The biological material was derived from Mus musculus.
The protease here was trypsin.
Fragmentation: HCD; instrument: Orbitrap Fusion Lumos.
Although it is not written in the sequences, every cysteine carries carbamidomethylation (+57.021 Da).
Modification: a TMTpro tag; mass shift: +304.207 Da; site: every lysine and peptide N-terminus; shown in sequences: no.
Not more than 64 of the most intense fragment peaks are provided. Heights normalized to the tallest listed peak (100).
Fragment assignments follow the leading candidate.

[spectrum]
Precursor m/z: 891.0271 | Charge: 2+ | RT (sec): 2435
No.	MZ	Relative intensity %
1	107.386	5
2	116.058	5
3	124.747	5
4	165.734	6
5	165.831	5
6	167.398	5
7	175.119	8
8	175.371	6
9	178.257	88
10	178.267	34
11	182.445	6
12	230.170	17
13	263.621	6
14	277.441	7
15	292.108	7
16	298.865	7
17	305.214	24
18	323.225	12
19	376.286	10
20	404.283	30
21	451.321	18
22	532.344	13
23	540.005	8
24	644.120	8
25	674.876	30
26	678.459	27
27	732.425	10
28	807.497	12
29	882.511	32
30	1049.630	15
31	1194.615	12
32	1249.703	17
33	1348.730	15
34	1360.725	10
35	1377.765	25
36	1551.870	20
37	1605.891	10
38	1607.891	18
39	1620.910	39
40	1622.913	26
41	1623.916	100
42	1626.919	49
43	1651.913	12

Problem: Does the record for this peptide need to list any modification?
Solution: None.

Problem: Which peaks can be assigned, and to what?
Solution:
882.51	p-NH3++
404.28	b(1)
678.46	y(3)
1377.77	y(9)
305.21	tag ion
451.32	y(1)
1249.70	y(8)
1049.63	y(6)
532.34	b(2)
807.50	y(4)
732.43	b(4)
376.29	a(1)

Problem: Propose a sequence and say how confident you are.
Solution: {"VQAELEEARK": 0.99}

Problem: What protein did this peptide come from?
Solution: Lamin-B2 (Lmnb2, P21619), residues 102 to 111.

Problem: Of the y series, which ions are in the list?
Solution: y1, y3, y4, y6, y8 and y9.

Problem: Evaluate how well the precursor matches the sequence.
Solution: Compared with the calculated m/z (891.0243), the error amounts to +3.2 ppm.